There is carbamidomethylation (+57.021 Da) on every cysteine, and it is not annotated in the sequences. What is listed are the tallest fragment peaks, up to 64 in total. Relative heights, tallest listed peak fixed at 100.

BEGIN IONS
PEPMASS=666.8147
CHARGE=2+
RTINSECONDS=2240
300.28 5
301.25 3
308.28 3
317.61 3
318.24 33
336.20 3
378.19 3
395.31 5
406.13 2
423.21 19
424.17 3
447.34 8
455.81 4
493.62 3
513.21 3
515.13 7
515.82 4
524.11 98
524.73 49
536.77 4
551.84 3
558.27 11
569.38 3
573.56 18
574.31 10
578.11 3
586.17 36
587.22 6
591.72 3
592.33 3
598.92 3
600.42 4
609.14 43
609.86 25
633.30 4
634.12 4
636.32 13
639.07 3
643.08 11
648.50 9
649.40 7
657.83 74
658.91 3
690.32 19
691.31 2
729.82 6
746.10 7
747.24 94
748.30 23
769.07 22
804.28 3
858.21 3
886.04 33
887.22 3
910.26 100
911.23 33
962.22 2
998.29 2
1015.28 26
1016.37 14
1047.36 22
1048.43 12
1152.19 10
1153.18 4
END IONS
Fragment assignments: y7 at 910.26, y8^2 at 524.11, y6 at 747.24, precursor-H2O^2 at 657.83, y10^2 at 609.14, b5 at 586.17, b8 at 886.04, y7 13C at 911.23, y2 at 318.24, b9 at 1015.28, y6 13C at 748.30, y8 at 1047.36, b4 at 423.21, y5 at 690.32, y9^2 at 573.56, b9 13C at 1016.37, y8 13C at 1048.43, b6 at 643.08, b10 at 1152.19, b5 13C at 587.22, y4 at 633.30, b10 13C at 1153.18, b8 13C at 887.22, b4 13C at 424.17, y5 13C at 691.31
Peptide candidates:
* DAVHYGGWEHR[+6.0201] (prob. 0.99)
Mods: a heavy SILAC label on R11
Chemical formula: C53[13C]6H79N19O17
Theoretical neutral mass: 1331.6103 Da
Matched intensity: 74%
Backbone bonds with an ion: 10 of 10
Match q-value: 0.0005
Species: Mus musculus
Order taken from the database: none

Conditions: Biological source: Mus musculus. Experimental condition: strain: TtT/GF; material: cultured cells; silac mix: vehicle (light) and SB431542 TGFβ receptor I inhibitor (heavy); fraction: fraction 13. The protein sample was treated with trypsin for digestion. The instrument used was LTQ Orbitrap. Fragment masses are of low resolution, good to about 0.5 m/z.